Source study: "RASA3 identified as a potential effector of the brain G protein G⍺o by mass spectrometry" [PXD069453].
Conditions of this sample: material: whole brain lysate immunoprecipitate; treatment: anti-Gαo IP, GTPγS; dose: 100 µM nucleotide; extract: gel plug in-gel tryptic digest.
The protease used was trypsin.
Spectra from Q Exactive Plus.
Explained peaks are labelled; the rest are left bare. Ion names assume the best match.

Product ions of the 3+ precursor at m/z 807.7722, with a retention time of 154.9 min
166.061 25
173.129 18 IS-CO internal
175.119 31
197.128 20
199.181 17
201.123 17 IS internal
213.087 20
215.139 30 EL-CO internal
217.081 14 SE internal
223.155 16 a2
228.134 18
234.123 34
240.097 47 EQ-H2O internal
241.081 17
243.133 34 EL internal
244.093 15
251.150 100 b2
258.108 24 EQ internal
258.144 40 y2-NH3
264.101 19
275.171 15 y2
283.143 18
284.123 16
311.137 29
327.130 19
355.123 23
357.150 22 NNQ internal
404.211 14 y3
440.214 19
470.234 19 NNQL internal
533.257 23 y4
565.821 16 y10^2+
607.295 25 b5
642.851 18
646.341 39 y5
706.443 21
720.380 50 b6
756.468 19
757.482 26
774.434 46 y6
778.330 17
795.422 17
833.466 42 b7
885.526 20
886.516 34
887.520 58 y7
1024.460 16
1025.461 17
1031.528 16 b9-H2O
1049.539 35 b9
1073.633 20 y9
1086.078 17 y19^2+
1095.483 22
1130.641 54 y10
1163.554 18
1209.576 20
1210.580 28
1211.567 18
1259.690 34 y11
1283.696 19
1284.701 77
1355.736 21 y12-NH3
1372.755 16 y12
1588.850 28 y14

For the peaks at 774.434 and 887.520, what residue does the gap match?
A difference of 113.086 is observed; it matches leucine or isoleucine (L/I), residue mass 113.084.

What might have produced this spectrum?
LHNNQLISELEGSVIKLEEQK
Probability: 0.99